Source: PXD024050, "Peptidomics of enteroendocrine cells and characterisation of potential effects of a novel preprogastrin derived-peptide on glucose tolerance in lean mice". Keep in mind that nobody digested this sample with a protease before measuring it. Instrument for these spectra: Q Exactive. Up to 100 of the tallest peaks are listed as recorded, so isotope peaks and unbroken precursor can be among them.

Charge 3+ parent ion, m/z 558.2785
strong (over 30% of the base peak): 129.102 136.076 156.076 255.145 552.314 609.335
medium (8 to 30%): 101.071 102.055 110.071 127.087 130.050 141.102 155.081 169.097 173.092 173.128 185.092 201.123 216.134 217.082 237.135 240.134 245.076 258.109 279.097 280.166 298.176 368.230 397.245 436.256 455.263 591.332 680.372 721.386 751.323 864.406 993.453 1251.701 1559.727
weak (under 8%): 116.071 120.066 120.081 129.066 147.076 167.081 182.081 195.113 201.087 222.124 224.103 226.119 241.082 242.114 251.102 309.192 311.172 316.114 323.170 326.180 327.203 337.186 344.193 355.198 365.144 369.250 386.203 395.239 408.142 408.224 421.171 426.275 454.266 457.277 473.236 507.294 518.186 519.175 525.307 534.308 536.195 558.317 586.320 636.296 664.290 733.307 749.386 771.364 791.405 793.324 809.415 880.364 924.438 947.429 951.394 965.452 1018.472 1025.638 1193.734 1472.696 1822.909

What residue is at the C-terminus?
H, histidine.

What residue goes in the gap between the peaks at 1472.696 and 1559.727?
Observed 87.031, residue mass 87.032, matched to serine (S).

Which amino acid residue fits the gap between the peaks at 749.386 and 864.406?
The interval measures 115.020 and matches aspartate (D), residue mass 115.027.

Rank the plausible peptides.
ISKQEYDEAGPSIVH
Estimated confidence: 99%

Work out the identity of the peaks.
y(5)	552.31
y(1)	156.08
y(6)	609.34
y(2)	255.15
imm(Y)	136.08
imm(H)	110.07
imm(E)	102.06
y(4)	455.26
y(7)	680.37
b(7)	864.41
a(2)	173.13
int(PSI)	298.18
b(2)	201.12
int(DE)	245.08
int(SK)	216.13
int(GP)	155.08
int(GP-CO)	127.09
y(6)-H2O	591.33
y(14)	1559.73
int(PSIV)	397.25
imm(Q)	101.07
int(EA-CO)	173.09
int(YD)	279.10
b(8)	993.45
a(6)	721.39
y(2)-H2O	237.14
int(PSI-H2O)	280.17
y(3)	368.23
int(PS)	185.09
int(DE-CO)	217.08
int(QE)	258.11
int(AG)	129.07
b(5)	586.32
b(4)	457.28
a(8)	965.45
int(DEA)	316.11
y(8)	809.42
y(12)-NH3++	664.29
int(EA)	201.09
int(SKQ)	344.19
y(9)	924.44
int(GPS)	242.11
y(8)-H2O	791.41
int(GPS-H2O)	224.10
y(13)	1472.70
int(QEY)	421.17
int(PS-H2O)	167.08
b(6)	749.39
int(AGP)	226.12
int(GPSI)	355.20
int(EYD)	408.14
int(SKQE)	473.24
int(QEYD)	536.20
int(YD-CO)	251.10
y(5)-H2O	534.31
int(SKQ-H2O)	326.18
int(KQE)	386.20
y(14)-H2O++	771.36

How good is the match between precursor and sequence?
The computed m/z is 558.2774; the error is therefore +1.9 ppm.

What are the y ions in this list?
y1, y2, y3, y4, y5, y6, y7, y8, y9, y13 and y14.

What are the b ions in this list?
b2, b4, b5, b6, b7 and b8.

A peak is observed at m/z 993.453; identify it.
m/z 993.453 is identified as b(8), representing the first 8 residues (ISKQEYDE), charge 1+.